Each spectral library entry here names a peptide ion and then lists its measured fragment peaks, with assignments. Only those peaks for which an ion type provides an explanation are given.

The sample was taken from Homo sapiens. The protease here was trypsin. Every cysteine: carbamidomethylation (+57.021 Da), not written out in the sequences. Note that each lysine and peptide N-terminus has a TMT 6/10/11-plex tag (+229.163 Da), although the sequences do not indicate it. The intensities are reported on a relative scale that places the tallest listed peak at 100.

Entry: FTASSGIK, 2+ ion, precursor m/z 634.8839
230.170=100 cleaved tag;
376.277=33 y1;
349.244=17 a1;
478.285=17 b2;
780.412=16 b6;
892.537=15 y7;
377.240=14 b1;
720.449=14 y5;
546.380=13 y3;
549.324=12 b3;
489.362=10 y2;
450.291=9 a2;
791.481=9 y6;
893.491=8 b7;
723.396=4 b5;
762.390=3 b6-H2O
Est. probability: 0.99

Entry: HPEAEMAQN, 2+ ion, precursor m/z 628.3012
367.228=100 b1;
793.402=65 b5;
230.170=52 cleaved tag;
243.108=35 y2-H2O;
104.053=30 immonium M;
397.204=29 b5^2;
339.234=29 a1;
593.325=28 b3;
133.061=23 y1;
332.684=19 b4^2;
101.071=18 immonium Q;
664.363=12 b4;
427.181=9 int PEAE;
200.103=8 int AQ;
298.139=8 int PEA;
102.055=7 immonium E;
924.435=7 b6;
261.119=6 y2
Est. probability: 0.99

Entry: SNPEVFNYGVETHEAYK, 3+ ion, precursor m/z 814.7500
110.072=100 immonium H;
610.376=93 y3;
657.340=89 b4;
756.409=88 b5;
230.170=76 cleaved tag;
739.417=72 y4;
431.245=60 b2;
120.081=60 immonium F;
539.340=56 y2;
376.276=53 y1;
136.076=44 immonium Y;
1017.520=35 b7;
876.476=29 y5;
239.114=26 int TH;
903.474=25 b6;
262.119=20 int FN;
267.109=20 int HE;
1237.611=20 b9;
317.202=19 b1;
728.419=17 a5;
977.520=17 y6;
368.156=13 int ETH;
1180.588=13 b8;
629.345=12 a4;
227.103=12 int PE;
721.404=12 y4-H2O;
1106.558=11 y7;
1262.652=9 y9;
278.114=9 int NY;
403.251=9 a2;
335.136=8 int NYG;
157.097=8 int GV;
211.119=8 int TH-CO;
289.207=8 a1;
350.146=7 int ETH-H2O;
875.478=5 a6
Est. probability: 0.99

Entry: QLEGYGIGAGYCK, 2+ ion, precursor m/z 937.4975
230.170=100 cleaved tag;
358.229=58 b1;
884.448=43 y6;
376.275=36 y1;
1054.554=18 y8;
600.350=17 b3;
330.234=17 a1;
657.380=17 b4;
756.391=16 y4;
820.446=11 b5;
471.311=10 b2;
536.307=9 y2;
136.076=9 immonium Y
Est. probability: 0.99

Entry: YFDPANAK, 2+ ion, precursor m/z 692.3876
655.329=100 b3;
230.170=96 cleaved tag;
729.443=90 y5;
393.233=33 b1;
376.277=26 y1;
540.301=21 b2;
365.238=17 a1;
561.356=9 y3;
447.314=8 y2;
991.540=6 y7;
712.413=6 y5-NH3;
844.478=6 y6
Est. probability: 0.99

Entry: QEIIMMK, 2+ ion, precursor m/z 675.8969
230.171=100 cleaved tag;
487.272=62 b2;
600.358=49 b3;
376.277=37 y1;
638.360=35 y3;
358.230=31 b1;
713.439=29 b4;
751.443=27 y4;
844.480=25 b5;
330.234=17 a1;
507.318=9 y2;
864.525=9 y5;
993.561=9 y6;
459.275=9 a2;
975.516=8 b6;
572.362=6 a3
Est. probability: 0.99